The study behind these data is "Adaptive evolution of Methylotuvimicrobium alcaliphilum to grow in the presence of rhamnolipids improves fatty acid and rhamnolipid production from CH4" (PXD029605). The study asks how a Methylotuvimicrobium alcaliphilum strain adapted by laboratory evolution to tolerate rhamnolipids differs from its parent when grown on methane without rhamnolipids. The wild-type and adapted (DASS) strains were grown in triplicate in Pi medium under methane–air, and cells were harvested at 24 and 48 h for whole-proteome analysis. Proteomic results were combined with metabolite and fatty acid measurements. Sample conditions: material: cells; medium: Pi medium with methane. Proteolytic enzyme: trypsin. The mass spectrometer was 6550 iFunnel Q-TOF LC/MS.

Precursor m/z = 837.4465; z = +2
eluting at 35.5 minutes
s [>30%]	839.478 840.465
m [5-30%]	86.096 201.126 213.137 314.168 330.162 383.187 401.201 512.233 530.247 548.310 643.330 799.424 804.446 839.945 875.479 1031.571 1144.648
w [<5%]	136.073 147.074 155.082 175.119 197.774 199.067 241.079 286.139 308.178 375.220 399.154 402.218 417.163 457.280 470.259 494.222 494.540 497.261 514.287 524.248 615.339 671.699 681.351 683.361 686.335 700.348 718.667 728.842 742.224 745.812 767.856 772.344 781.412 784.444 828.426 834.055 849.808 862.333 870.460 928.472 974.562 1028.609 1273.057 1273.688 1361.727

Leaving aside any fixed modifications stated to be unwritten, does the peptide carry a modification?
No reportable modification.

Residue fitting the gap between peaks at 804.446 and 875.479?
Gap of 71.033 observed, consistent with residue mass 71.037 for alanine (A).

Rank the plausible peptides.
EALSEIGVAGVTATEVK
Confidence: 99%
Not ruled out: none

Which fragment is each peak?
86.096 → imm(L/I)
314.168 → b(3)+
330.162 → int LSE
375.220 → y(3)+
383.187 → b(4)-H2O+
401.201 → b(4)+
512.233 → b(5)-H2O+
530.247 → b(5)+
643.330 → b(6)+
700.348 → b(7)+
781.412 → b(8)-H2O+
799.424 → b(8)+
804.446 → y(8)+
870.460 → b(9)+
875.479 → y(9)+
974.562 → y(10)+
1031.571 → y(11)+
1144.648 → y(12)+
1273.688 → y(13)+

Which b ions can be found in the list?
b3, b4, b5, b6, b7, b8 and b9.

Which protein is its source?
Nitrogen regulatory protein P-II 2 (glnK, G4T2R7), residues 18 to 34.